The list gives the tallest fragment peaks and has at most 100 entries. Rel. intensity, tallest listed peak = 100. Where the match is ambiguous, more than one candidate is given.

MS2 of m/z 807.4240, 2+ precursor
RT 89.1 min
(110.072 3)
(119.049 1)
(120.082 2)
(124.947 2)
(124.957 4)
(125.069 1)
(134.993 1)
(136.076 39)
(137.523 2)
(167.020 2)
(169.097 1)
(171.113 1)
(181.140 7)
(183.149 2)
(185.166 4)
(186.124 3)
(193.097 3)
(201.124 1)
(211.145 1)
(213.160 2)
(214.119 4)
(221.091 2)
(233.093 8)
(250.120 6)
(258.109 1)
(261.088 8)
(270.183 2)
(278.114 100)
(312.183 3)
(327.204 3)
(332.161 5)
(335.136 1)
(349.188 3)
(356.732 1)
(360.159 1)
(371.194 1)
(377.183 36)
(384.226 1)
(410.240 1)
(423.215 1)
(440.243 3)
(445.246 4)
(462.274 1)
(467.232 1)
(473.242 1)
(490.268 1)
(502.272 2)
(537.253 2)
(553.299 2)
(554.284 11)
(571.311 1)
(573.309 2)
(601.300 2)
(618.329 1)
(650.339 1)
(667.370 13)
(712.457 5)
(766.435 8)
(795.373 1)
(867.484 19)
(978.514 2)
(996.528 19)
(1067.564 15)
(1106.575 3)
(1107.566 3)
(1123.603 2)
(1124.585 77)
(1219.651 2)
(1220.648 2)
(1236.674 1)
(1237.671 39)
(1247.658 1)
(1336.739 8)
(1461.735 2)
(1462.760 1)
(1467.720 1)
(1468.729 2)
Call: YNVLGAETVLNQMR(+6)
Conf.: 99%
PTMs: a heavy SILAC label on R14; Formula: C63[13C]6H114N20O22S; Monoisotopic mass: 1612.8339 Da; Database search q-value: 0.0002; From protein: Heterogeneous nuclear ribonucleoprotein U-like protein 2 (HNRNPUL2, Q1KMD3); Taxon: Homo sapiens; Precursor neutral mass: 1612.833 Da; Stretches of unproven order: Y1-N2
Ions assigned:
m/z 181.140: y1
m/z 312.183: y2
m/z 440.243: y3
m/z 554.284: y4
m/z 667.370: y5
m/z 766.435: y6
m/z 867.484: y7
m/z 996.528: y8
m/z 1067.564: y9
m/z 1124.585: y10
m/z 1237.671: y11
m/z 1336.739: y12
m/z 278.114: b2
m/z 377.183: b3
m/z 490.268: b4
m/z 618.329: b6
m/z 423.215: y3-NH3
m/z 537.253: y4-NH3
m/z 650.339: y5-NH3
m/z 978.514: y8-H2O
m/z 1106.575: y10-H2O
m/z 1107.566: y10-NH3
m/z 1219.651: y11-H2O
m/z 1220.648: y11-NH3
m/z 261.088: b2-NH3
m/z 360.159: b3-NH3
m/z 473.242: b4-NH3
m/z 601.300: b6-NH3
m/z 250.120: a2
m/z 349.188: a3
m/z 462.274: a4
m/z 171.113: internal LG
m/z 185.166: internal VL-CO
m/z 186.124: internal NV-CO
m/z 201.124: internal TV
m/z 213.160: internal VL
m/z 214.119: internal NV
m/z 258.109: internal GAE
m/z 270.183: internal VLG
m/z 327.204: internal NVL
m/z 371.194: internal LGAE
m/z 384.226: internal NVLG
m/z 136.076: imm Y

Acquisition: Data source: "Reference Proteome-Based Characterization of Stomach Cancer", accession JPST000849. In terms of species, the sample is from Homo sapiens. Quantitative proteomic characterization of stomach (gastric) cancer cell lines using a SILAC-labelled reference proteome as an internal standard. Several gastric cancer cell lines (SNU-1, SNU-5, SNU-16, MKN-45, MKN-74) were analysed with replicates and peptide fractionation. Sample conditions: strain: SNU-16; material: cells; health: stomach cancer; fraction: fraction 6. Peptides were produced with trypsin as the protease. Mass spectrometer Q Exactive, fragmentation HCD.